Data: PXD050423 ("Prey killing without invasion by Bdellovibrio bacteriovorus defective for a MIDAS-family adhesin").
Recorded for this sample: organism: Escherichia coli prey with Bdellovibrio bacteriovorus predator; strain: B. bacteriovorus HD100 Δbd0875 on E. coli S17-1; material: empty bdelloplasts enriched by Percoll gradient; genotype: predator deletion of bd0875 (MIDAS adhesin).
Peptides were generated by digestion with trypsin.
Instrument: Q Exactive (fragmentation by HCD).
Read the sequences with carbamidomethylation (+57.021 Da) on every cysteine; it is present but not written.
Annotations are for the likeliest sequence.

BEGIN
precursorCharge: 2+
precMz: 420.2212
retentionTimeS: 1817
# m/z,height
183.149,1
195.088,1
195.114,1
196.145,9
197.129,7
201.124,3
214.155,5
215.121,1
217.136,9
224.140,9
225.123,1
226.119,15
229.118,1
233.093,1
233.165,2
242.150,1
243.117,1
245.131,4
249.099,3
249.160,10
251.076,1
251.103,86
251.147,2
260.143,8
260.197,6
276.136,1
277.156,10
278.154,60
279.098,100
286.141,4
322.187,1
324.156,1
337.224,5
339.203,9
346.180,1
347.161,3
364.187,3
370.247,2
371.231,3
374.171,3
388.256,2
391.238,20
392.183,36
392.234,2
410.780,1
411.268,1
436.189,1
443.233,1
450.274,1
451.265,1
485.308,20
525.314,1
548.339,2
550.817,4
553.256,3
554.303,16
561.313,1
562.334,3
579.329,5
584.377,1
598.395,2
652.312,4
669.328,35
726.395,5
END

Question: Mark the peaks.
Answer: 260.14 -> y2-H2O, 278.15 -> y2, 286.14 -> b3, 391.24 -> y3, 392.18 -> IDY internal, 554.30 -> y4, 669.33 -> y5

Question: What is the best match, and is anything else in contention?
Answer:
- GIDYLMK (0.95)